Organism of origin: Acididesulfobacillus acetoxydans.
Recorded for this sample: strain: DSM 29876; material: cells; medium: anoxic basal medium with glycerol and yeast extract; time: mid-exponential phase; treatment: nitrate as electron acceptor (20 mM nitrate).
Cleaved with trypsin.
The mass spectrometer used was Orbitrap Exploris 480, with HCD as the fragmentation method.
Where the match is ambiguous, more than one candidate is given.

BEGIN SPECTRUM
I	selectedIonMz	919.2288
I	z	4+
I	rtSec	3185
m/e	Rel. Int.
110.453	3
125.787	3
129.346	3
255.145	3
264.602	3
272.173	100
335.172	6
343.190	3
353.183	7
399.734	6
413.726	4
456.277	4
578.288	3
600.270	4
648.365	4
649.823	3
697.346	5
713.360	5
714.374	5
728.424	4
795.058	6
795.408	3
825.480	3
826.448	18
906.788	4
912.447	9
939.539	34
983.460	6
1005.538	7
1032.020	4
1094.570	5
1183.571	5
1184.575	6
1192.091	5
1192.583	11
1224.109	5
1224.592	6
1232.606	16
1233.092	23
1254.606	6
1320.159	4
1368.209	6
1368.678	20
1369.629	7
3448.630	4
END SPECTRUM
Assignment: PNKEMLLIPGPTPVVDEIYEALAAETWAHTDPR
How sure: 0.90
Next best: nothing close
Chemical formula: C166H257N41O51S | Calculated mass: 3672.8498 Da | Intensity explained: 57% | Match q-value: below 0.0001 | Species: Acididesulfobacillus acetoxydans | Precursor neutral mass: 3672.886 Da | Residues whose order the peaks leave open: P1-M5, P9-T12, P13-L22, A24-E25, T26-D31, P32-R33
Fragment ions: y(2)-NH3 = 255.145, y(2) = 272.173, int(PGPT) = 353.183, b(7)++ = 413.726, b(5) = 600.270, b(6) = 713.360, y(21)+++ = 795.058, b(7) = 826.448, y(25)+++ = 912.447, b(8) = 939.539, y(8) = 983.460, y(10) = 1183.571, y(10) 13C = 1184.575, y(21)++ = 1192.091, y(21)++ 13C = 1192.583, y(11) = 1254.606